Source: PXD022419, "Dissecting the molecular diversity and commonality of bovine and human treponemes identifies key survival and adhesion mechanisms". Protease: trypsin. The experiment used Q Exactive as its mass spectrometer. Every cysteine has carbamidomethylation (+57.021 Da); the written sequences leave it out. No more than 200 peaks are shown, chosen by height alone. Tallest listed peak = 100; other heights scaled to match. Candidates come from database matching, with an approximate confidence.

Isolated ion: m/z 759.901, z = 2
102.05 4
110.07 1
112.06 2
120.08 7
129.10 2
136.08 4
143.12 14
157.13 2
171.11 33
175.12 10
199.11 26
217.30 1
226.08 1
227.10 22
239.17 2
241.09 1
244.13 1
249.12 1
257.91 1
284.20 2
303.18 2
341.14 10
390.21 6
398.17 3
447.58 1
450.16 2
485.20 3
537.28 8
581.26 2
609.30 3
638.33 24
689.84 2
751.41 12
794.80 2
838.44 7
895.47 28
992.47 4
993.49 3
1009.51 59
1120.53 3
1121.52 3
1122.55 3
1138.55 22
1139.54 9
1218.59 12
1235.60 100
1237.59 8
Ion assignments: 175.12 y1, 303.18 y3, 390.21 y4, 537.28 y5, 638.33 y6, 751.41 y7, 838.44 y8, 895.47 y9, 1009.51 y10, 1138.55 y11, 1235.60 y12, 171.11 b2, 284.20 b3, 992.47 y10-NH3, 1120.53 y11-H2O, 1121.52 y11-NH3, 609.30 y12-H2O++, 143.12 a2, 199.11 internal PE-CO, 227.10 internal PE, 249.12 internal TF, 341.14 internal PEN, 398.17 internal PENG, 485.20 internal PENGS, 102.05 imm. E, 120.08 imm. F
What it could be:
- VALPENGSITFSGAR (prob. 0.99)
Mods: none | Monoisotopic mass: 1517.7838 Da | Protein: prolyl oligopeptidase (TPE_0822, S5ZYW0)